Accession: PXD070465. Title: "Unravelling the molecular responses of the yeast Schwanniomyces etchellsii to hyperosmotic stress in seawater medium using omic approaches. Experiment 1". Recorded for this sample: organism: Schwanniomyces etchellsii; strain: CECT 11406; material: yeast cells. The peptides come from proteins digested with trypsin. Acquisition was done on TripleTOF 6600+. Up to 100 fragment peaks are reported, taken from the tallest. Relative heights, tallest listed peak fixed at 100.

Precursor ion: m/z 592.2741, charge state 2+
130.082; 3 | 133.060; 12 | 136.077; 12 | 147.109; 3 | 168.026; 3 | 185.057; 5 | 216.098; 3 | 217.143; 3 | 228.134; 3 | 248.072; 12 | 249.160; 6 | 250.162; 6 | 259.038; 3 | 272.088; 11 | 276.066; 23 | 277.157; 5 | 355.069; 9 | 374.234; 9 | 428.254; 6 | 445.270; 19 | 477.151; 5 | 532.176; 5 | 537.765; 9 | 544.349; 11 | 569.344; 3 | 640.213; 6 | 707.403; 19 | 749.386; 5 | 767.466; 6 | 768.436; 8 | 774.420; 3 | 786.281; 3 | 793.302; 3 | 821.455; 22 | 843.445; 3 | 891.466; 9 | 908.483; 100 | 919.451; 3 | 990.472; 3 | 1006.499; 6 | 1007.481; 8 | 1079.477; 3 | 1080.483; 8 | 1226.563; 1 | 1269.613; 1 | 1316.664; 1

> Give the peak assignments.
{"y(3) +NLK": 374.234, "y(4) +A": 445.270, "y(5) +V": 544.349, "y(6) +Y": 707.403, "y(7) +N": 821.455, "y(8) +S": 908.483, "b(2) +DC[+57.0215]": 276.066, "b(5) +SNY": 640.213, "y(4)-NH3": 428.254, "y(8)-NH3": 891.466, "a(2)": 248.072, "internal-NL": 228.134, "imm(Y)": 136.077}

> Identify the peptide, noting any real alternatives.
- DC[+57.0215]SNYVANLK | 99%

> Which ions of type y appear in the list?
y3, y4, y5, y6, y7 and y8.

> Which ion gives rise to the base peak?
m/z 908.483 corresponds to y(8), i.e. the last 8 residues (SNYVANLK), charge 1+.